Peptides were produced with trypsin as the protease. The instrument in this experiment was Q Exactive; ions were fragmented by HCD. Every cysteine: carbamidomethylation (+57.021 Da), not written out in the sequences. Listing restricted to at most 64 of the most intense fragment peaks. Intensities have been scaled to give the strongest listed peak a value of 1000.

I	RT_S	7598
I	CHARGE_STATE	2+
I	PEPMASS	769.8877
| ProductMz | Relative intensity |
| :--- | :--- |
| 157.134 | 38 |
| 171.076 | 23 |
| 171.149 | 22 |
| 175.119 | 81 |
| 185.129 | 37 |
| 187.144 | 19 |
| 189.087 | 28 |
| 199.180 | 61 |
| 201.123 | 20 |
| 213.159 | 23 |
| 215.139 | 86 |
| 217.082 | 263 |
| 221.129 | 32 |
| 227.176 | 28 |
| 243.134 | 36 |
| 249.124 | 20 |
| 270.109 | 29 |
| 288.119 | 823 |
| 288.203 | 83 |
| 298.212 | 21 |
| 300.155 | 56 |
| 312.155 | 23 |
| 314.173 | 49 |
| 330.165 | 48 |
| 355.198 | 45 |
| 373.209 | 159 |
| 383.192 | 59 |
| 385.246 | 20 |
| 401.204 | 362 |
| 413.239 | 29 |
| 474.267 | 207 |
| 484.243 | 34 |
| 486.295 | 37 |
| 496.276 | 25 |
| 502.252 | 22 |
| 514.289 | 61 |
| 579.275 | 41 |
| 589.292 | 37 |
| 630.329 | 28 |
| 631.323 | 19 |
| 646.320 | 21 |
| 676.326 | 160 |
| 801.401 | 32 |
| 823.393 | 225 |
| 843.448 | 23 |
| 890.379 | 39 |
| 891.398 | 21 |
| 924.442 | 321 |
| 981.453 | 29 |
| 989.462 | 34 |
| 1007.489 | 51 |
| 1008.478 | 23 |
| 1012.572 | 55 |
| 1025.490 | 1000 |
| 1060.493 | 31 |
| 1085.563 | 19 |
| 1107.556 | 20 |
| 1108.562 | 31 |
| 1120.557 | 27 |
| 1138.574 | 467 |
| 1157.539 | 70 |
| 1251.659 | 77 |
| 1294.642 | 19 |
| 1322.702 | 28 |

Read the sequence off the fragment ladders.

A precursor at m/z 769.8877 with charge 2+ means a neutral mass of 1537.761 Da.

y series read C-terminus first; origin at water plus a proton (19.018):
y1 175.119: +156.101 = R
y2 288.203: +113.084 = L/I
y? 474.267: +186.064 = perhaps W, or A + D, or E + G (order unknown)
y? 589.292: +115.025 = D
y? 676.326: +87.034 = S
y? 823.393: +147.067 = F
y? 924.442: +101.049 = T
y? 1025.490: +101.048 = T
y? 1138.574: +113.084 = L/I
y? 1251.659: +113.085 = L/I
y? 1322.702: +71.043 = A
Subtracting the last y ion from MH+: 216.07 = perhaps D + T, or E + S (order unknown)

b series (read from the N-terminus; start 1.007, a proton):
b2 217.082: +216.075 = perhaps D + T, or E + S (order unknown)
b3 288.119: +71.037 = A
b4 401.204: +113.085 = L/I
b5 514.289: +113.085 = L/I

Reading, N- to C-terminus: (216.075 Da)ALLTTFSD(186.064 Da)LR (unresolved stretches are given as masses). Leu and Ile weigh the same, so both are written L.

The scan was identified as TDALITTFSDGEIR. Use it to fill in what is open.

The gap of 216.075 is TD, calculated 216.075.
The gap of 186.064 is GE, calculated 186.064.
Peptide mass: 1537.762 Da (calculated).

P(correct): 99%
Peak annotations: 1025.490 [y_9], 288.119 [b_3], 1138.574 [y_10], 401.204 [b_4], 924.442 [y_8], 217.082 [b_2], 823.393 [y_7], 474.267 [y_4], 676.326 [y_6], 373.209 [a_4], 215.139 [internal-IT], 288.203 [y_2], 175.119 [y_1], 1251.659 [y_11], 199.180 [internal-LI-CO], 514.289 [b_5], 383.192 [b_4-H2O], 300.155 [internal-DAL], 157.134 [internal-AL-CO], 589.292 [y_5], 185.129 [internal-AL], 486.295 [a_5], 243.134 [internal-EI], 221.129 [internal-TF-CO], 270.109 [b_3-H2O], 413.239 [internal-DALI], 189.087 [a_2], 1322.702 [y_12], 227.176 [internal-LI], 1120.557 [y_10-H2O], 496.276 [b_5-H2O], 298.212 [internal-ALI], 249.124 [internal-TF], 187.144 [internal-IT-CO]